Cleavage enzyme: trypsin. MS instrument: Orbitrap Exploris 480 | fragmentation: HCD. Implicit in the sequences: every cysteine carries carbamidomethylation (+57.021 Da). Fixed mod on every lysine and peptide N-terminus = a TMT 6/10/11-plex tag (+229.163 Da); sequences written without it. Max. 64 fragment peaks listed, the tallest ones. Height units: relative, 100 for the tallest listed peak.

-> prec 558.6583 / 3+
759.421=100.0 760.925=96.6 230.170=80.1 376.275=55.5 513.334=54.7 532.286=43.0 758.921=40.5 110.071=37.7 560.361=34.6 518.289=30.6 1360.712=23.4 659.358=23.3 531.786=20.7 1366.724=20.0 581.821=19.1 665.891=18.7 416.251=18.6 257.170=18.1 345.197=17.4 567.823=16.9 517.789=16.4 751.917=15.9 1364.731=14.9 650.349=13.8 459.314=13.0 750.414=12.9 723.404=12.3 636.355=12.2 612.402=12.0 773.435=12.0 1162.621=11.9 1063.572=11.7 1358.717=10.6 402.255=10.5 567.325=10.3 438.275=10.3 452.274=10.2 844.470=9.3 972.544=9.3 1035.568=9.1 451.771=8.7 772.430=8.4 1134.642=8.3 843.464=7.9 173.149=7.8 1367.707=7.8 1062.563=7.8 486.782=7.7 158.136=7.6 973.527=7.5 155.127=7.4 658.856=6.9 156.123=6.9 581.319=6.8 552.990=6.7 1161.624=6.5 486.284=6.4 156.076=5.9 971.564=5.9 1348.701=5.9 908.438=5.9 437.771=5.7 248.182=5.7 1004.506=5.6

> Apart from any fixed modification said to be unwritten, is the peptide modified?
None to report.

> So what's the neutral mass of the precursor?
Computed: 1672.953 Da. Method: (m/z − 1.00728) × 3.

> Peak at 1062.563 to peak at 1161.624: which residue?
A difference of 99.061 is observed; it matches valine (V), residue mass 99.068.

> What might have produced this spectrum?
DKEACVHK (prob. 0.99)

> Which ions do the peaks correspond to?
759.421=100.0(none) 760.925=96.6(none) 230.170=80.1(whole tag) 376.275=55.5(y1) 513.334=54.7(y2) 532.286=43.0(none) 758.921=40.5(none) 110.071=37.7(Imm-H) 560.361=34.6(none) 518.289=30.6(none) 1360.712=23.4(none) 659.358=23.3(none) 531.786=20.7(b5++) 1366.724=20.0(none) 581.821=19.1(none) 665.891=18.7(none) 416.251=18.6(b3++) 257.170=18.1(y2++) 345.197=17.4(b1) 567.823=16.9(none) 517.789=16.4(none) 751.917=15.9(none) 1364.731=14.9(none) 650.349=13.8(none) 459.314=13.0(none) 750.414=12.9(none) 723.404=12.3(none) 636.355=12.2(none) 612.402=12.0(y3) 773.435=12.0(none) 1162.621=11.9(none) 1063.572=11.7(none) 1358.717=10.6(none) 402.255=10.5(none) 567.325=10.3(none) 438.275=10.3(none) 452.274=10.2(none) 844.470=9.3(none) 972.544=9.3(none) 1035.568=9.1(none) 451.771=8.7(b4++) 772.430=8.4(y4) 1134.642=8.3(none) 843.464=7.9(y5) 173.149=7.8(none) 1367.707=7.8(none) 1062.563=7.8(b5) 486.782=7.7(none) 158.136=7.6(none) 973.527=7.5(none) 155.127=7.4(none) 658.856=6.9(none) 156.123=6.9(none) 581.319=6.8(b6++) 552.990=6.7(none) 1161.624=6.5(b6) 486.284=6.4(none) 156.076=5.9(none) 971.564=5.9(none) 1348.701=5.9(none) 908.438=5.9(none) 437.771=5.7(none) 248.182=5.7(none) 1004.506=5.6(none)

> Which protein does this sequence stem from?
Serotransferrin (TF, P02787), residues 611 to 618.

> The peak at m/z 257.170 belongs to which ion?
The ion y2++ gives the peak at m/z 257.170; it corresponds to the last 2 residues (HK), charge 2+.

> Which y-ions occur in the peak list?
y1, y2, y3, y4 and y5.